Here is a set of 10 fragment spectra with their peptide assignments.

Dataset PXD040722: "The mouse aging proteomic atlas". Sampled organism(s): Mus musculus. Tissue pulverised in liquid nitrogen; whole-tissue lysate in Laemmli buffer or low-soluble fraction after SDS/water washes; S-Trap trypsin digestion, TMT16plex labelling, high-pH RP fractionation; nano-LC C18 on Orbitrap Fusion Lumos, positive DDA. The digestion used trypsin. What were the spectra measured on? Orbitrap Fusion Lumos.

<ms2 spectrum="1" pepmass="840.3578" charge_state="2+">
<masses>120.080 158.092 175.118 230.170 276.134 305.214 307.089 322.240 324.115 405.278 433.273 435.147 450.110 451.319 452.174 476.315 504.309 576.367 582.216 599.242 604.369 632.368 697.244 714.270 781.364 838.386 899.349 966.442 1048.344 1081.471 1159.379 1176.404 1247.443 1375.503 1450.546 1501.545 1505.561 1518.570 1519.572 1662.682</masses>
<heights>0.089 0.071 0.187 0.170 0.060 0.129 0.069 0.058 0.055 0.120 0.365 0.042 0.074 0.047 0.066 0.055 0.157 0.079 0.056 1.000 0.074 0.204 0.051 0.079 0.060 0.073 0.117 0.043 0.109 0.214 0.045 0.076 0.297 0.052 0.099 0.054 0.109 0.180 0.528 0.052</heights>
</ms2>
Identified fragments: y1 (175.118), y2 (324.115), y3 (452.174), y4 (599.242), y5 (714.270), y7 (899.349), y8 (1048.344), y9 (1176.404), y10 (1247.443), b1 (433.273), b2 (504.309), b3 (632.368), b4 (781.364), b5 (838.386), b6 (966.442), b7 (1081.471), y1-NH3 (158.092), y2-NH3 (307.089), y3-NH3 (435.147), y4-NH3 (582.216), y5-NH3 (697.244), y9-NH3 (1159.379), a1 (405.278), a2 (476.315), a3 (604.369), internal FQ (276.134), internal C[+45.9877]GQD (450.110), imm. F (120.080), cleaved tag (305.214)
Shortlist: {"[+304.2071]-QAQC[+45.9877]GQDFQC[+45.9877]R": "90%"}
Organism: Mus musculus

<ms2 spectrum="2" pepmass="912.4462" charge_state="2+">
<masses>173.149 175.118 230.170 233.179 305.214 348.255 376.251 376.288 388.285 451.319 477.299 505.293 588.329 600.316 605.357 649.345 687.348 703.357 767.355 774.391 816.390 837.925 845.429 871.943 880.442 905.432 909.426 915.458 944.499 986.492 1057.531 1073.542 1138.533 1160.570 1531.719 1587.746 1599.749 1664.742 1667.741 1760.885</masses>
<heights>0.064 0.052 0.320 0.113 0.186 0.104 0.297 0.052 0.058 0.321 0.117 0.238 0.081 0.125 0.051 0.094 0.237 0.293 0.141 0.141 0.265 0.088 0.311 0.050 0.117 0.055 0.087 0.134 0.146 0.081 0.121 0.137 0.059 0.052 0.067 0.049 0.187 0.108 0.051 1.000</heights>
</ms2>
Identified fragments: y1 (451.319), y2 (600.316), y3 (687.348), y4 (816.390), y5 (915.458), y6 (986.492), y7 (1057.531), b1 (376.251), b2 (505.293), b4 (767.355), b6 (909.426), b3-CH4SO (588.329), b4-CH4SO (703.357), b5-CH4SO (774.391), b6-CH4SO (845.429), b7-CH4SO (944.499), b8-CH4SO (1073.542), b9-CH4SO (1160.570), a1 (348.255), a2 (477.299), prec-CH4SO^2 (880.442), cleaved tag (305.214)
Shortlist: {"[+304.2071]-AEM[+15.9949]DAAVESC[+45.9877]K[+304.2071]": "90%"}
Organism: Mus musculus

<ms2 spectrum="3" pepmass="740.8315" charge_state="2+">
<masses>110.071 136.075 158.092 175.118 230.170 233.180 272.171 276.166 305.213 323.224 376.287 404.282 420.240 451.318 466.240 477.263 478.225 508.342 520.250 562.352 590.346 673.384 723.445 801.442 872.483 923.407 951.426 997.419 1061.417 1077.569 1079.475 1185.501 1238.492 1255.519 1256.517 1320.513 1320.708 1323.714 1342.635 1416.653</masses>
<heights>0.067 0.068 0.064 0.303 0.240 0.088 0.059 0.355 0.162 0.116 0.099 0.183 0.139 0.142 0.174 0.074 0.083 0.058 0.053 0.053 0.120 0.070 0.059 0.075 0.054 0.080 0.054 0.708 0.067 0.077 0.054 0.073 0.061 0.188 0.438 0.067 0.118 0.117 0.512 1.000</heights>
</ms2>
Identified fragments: y1 (175.118), y3 (466.240), y8 (1061.417), b1 (420.240), b2 (477.263), b3 (590.346), y1-NH3 (158.092), y8-CH4SO (997.419), b4-CH4SO (673.384), b6-CH4SO (951.426), b7-CH4SO (1079.475), a3 (562.352), imm. Y (136.075), cleaved tag (305.213)
Shortlist: {"[+304.2071]-DGLM[+15.9949]C[+45.9877]EQYR": "90%"}
Organism: Mus musculus

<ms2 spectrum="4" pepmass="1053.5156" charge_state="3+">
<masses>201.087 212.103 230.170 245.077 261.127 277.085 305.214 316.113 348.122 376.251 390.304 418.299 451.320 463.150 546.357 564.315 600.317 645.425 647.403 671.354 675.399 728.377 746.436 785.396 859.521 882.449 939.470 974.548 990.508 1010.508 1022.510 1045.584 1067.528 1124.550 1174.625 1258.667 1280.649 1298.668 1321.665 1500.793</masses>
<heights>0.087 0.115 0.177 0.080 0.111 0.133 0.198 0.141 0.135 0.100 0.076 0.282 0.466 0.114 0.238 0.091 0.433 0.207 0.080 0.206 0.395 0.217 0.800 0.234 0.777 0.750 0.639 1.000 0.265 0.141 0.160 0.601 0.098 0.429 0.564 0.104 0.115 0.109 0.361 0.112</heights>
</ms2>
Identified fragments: y1 (451.320), y2 (600.317), y3 (671.354), y4 (728.377), y5 (785.396), y6 (882.449), y7 (939.470), y8 (1010.508), y9 (1067.528), y10 (1124.550), y12 (1280.649), b1 (418.299), b2 (546.357), b3 (675.399), b4 (746.436), b5 (859.521), b6 (974.548), b7 (1045.584), b8 (1174.625), b9 (1321.665), a1 (390.304), a3 (647.403), internal EA (201.087), internal GPG (212.103), internal ED (245.077), internal M[+15.9949]L (261.127), internal EM[+15.9949] (277.085), internal DAE (316.113), internal AEM[+15.9949] (348.122), internal DAEM[+15.9949] (463.150), cleaved tag (305.214)
Shortlist: {"[+304.2071]-LQEALDAEM[+15.9949]LEDEAGVGGAGPGGAC[+45.9877]K[+304.2071]": "90%"}

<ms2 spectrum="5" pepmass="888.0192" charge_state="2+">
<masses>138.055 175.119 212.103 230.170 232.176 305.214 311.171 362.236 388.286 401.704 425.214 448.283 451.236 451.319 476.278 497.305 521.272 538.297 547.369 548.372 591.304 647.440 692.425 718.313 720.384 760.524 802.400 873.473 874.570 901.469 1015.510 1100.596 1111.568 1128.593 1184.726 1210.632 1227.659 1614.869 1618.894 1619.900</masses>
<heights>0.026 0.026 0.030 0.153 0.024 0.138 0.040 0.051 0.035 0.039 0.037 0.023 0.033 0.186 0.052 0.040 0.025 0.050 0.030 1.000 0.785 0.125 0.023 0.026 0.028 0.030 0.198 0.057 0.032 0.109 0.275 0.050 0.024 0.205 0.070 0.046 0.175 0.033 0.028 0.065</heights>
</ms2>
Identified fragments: y1 (451.319), y2 (548.372), y3 (647.440), y4 (760.524), y5 (874.570), y8 (1184.726), b1 (362.236), b2 (476.278), b3 (591.304), b5 (802.400), b6 (901.469), b7 (1015.510), b8 (1128.593), b9 (1227.659), b8-NH3 (1111.568), b9-NH3 (1210.632), a2 (448.283), a6 (873.473), a8 (1100.596), internal PN (212.103), internal PNV (311.171), internal PNVN (425.214), internal PNVNI (538.297), cleaved tag (305.214)
Shortlist: {"[+304.2071]-GNDPNVNIVPK[+304.2071]": "99%"}
Organism: Mus musculus | Order not fixed by the main ion series: P4-N5

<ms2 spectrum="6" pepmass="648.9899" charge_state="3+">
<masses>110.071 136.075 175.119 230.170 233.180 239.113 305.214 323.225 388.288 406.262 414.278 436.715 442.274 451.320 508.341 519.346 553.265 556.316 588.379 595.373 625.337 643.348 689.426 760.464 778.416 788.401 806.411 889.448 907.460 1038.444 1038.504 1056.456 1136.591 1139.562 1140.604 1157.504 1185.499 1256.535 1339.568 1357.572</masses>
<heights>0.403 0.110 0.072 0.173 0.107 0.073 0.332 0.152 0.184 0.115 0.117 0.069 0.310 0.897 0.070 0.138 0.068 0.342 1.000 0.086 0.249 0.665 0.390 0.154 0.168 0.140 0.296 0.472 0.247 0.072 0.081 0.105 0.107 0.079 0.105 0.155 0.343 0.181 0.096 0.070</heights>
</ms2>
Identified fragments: y1 (451.320), y2 (588.379), y3 (689.426), y4 (760.464), y6 (1038.504), b1 (442.274), b2 (556.316), b3 (643.348), b4 (806.411), b5 (907.460), b6 (1056.456), b7 (1185.499), b8 (1256.535), b9 (1357.572), b3-H2O (625.337), b4-H2O (788.401), b5-H2O (889.448), b6-H2O (1038.444), b9-H2O (1339.568), a1 (414.278), a4 (778.416), a7 (1157.504), internal TH (239.113), imm. H (110.071), imm. Y (136.075), cleaved tag (305.214)
Shortlist: {"[+304.2071]-HNSYTC[+45.9877]EATHK[+304.2071]": "90%"}

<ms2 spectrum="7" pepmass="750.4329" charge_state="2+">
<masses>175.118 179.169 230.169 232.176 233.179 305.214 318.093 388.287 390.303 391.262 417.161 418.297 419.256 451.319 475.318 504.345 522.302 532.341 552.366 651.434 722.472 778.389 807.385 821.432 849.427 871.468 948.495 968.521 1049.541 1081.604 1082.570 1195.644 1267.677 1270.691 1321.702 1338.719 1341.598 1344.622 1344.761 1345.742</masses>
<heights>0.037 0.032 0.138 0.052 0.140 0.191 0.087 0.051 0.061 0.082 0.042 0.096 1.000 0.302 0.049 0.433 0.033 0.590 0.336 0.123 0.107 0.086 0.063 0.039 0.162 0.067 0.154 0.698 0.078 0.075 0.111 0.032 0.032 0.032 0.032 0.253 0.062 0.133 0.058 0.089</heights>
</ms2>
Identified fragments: y1 (451.319), y2 (552.366), y3 (651.434), y4 (722.472), y5 (871.468), y6 (968.521), y7 (1081.604), b1 (419.256), b2 (532.341), b4 (778.389), b5 (849.427), b6 (948.495), b7 (1049.541), a1 (391.262), a2 (504.345), a5 (821.432), internal PC[+45.9877]A (318.093), internal PC[+45.9877]AV (417.161), cleaved tag (305.214)
Shortlist: {"[+304.2071]-NIPC[+45.9877]AVTK[+304.2071]": "90%"}
Organism: Mus musculus

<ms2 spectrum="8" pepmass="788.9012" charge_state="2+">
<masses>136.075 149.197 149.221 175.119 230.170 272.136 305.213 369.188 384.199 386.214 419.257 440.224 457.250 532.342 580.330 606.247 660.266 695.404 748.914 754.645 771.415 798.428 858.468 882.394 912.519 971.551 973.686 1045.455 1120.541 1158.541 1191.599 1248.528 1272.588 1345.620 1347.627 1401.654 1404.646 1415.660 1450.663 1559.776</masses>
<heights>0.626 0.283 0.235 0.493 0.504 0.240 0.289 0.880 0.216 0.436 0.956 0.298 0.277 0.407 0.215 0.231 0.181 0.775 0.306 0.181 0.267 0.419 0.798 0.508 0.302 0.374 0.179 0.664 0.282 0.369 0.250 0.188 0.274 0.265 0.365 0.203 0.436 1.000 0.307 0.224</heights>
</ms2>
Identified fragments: y1 (175.119), y3 (386.214), y4 (457.250), y5 (606.247), y7 (882.394), y8 (1045.455), y9 (1158.541), b1 (419.257), b2 (532.342), b3 (695.404), b4 (858.468), b5 (971.551), b6 (1120.541), y2-NH3 (272.136), y3-NH3 (369.188), y4-NH3 (440.224), imm. Y (136.075), cleaved tag (305.213)
Shortlist: {"[+304.2071]-NIYYLC[+45.9877]APNR": "90%"}
Organism: Mus musculus

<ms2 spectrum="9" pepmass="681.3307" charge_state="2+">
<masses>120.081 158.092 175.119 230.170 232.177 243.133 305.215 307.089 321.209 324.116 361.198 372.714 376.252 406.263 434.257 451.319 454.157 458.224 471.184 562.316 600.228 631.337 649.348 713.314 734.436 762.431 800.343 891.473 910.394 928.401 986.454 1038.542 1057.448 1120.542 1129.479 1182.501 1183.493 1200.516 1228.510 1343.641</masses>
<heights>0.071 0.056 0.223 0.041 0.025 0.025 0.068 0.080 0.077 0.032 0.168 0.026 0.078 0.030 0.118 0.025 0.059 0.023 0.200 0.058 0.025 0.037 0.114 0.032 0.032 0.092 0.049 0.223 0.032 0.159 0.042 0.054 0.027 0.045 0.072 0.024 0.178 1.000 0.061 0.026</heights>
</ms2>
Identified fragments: y1 (175.119), y2 (324.116), y3 (471.184), y4 (600.228), y5 (713.314), y6 (800.343), y7 (928.401), b1 (434.257), b2 (562.316), b3 (649.348), b4 (762.431), b5 (891.473), b6 (1038.542), y1-NH3 (158.092), y2-NH3 (307.089), y3-NH3 (454.157), y7-H2O (910.394), b3-H2O (631.337), a1 (406.263), a4 (734.436), internal LE (243.133), internal QSLE (458.224), imm. F (120.081), cleaved tag (305.215)
Shortlist: {"[+304.2071]-EQSLEFC[+45.9877]R": "90%"}
Organism: Mus musculus

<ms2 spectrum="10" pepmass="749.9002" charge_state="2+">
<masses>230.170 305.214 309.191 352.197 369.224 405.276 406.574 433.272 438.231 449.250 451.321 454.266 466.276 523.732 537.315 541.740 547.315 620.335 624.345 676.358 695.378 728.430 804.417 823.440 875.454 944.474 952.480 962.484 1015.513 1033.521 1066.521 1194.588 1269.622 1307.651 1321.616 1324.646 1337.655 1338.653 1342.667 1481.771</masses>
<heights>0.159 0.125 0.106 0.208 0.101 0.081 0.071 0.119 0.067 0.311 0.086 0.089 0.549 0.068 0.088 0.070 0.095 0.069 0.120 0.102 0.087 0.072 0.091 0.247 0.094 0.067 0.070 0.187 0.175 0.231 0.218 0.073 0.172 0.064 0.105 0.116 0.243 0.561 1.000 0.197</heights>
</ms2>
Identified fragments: y3 (369.224), y4 (466.276), y5 (537.315), y6 (624.345), y7 (695.378), y8 (823.440), y9 (952.480), y10 (1066.521), b1 (433.272), b2 (547.315), b3 (676.358), b4 (804.417), b5 (875.454), b6 (962.484), b7 (1033.521), y3-NH3 (352.197), y4-NH3 (449.250), b6-H2O (944.474), b7-H2O (1015.513), b10-NH3 (1307.651), a1 (405.276), cleaved tag (305.214)
Shortlist: {"[+304.2071]-QNEQASAPPPR": "99%"}
Organism: Mus musculus | Order not fixed by the main ion series: P9-R11